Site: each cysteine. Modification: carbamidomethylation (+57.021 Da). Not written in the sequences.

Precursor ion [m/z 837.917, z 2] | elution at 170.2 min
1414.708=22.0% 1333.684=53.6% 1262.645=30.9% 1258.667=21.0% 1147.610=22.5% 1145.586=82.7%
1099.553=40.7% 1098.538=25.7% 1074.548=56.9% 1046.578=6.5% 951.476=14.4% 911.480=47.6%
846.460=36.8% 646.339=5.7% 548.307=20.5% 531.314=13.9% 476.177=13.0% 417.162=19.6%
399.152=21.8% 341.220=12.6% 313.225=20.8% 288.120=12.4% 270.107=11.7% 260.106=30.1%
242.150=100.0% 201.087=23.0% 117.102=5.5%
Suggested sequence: ESAEIAYSYISSNLK
Certainty: 90%
Also possible: none
Chemical formula: C74H115N17O27; Theoretical neutral mass: 1673.8148 Da; Share of listed intensity explained: 38%; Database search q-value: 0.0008; Source protein: Lon protease (lon-I, Q88MX5); Protein's organism: Pseudomonas putida; Neutral mass: 1673.819 Da; Order not shown by the fragments: E1-A3, S8-I10, S11-K15
Annotated peaks: 1145.586 (y(10)) | 1074.548 (y(9)) | 911.480 (y(8)) | 399.152 (b(4)-H2O) | 1258.667 (y(11)) | 548.307 (y(5)) | 417.162 (b(4)) | 288.120 (b(3)) | 270.107 (b(3)-H2O)

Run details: Species: Pseudomonas putida KT2440. Sample details: strain: PaW85 (KT2440 isogenic); material: whole cells; genotype: wild type; medium: M9 glucose + casamino acids; time: mid-log phase. Proteins were proteolysed with trypsin. Instrument | LTQ Orbitrap XL.